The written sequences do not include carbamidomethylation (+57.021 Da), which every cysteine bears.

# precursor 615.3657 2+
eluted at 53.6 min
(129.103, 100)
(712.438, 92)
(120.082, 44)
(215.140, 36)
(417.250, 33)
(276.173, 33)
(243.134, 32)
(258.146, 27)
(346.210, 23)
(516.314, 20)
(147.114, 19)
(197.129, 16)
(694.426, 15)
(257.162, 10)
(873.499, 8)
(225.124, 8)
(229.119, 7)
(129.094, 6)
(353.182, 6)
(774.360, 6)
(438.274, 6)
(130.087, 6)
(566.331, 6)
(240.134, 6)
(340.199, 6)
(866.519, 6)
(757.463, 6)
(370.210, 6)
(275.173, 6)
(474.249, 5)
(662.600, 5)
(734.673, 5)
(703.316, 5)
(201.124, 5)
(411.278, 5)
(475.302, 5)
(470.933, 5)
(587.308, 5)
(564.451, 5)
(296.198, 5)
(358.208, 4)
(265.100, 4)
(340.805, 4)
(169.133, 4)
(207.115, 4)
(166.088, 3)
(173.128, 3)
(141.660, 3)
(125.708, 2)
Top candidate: ELFKPVVAAQK
Reliability: 99%
Lower-ranked matches: none in contention
Formula: C58H96N14O15
Calculated mass: 1228.7180 Da
Precursor mass error: -0.9 ppm
Backbone bonds with an ion: 7 of 10
From protein: Zinc finger CCCH domain-containing protein 15 (ZC3H15, Q8WU90)
Residues: 83-93
Protein's organism: Homo sapiens
Order taken from the database: E1-L2, F3-K4, P5-V6
Fragment annotation:
  120.082 imm(F)
  129.103 y1-H2O+
  130.087 y1-NH3+
  147.114 y1+
  169.133 internal PV-CO
  197.129 internal PV
  215.140 a2+
  225.124 b2-H2O+
  243.134 b2+
  257.162 y2-H2O+
  258.146 y2-NH3+
  275.173 y2+
  276.173 internal FK
  296.198 internal PVV
  346.210 y3+
  370.210 internal VAAQ
  417.250 y4+
  438.274 internal PVVAA
  516.314 y5+
  566.331 internal PVVAAQ
  712.438 y7+
  866.519 b8-H2O+

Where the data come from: The sample under study is from Homo sapiens. How were the ions fragmented? By HCD.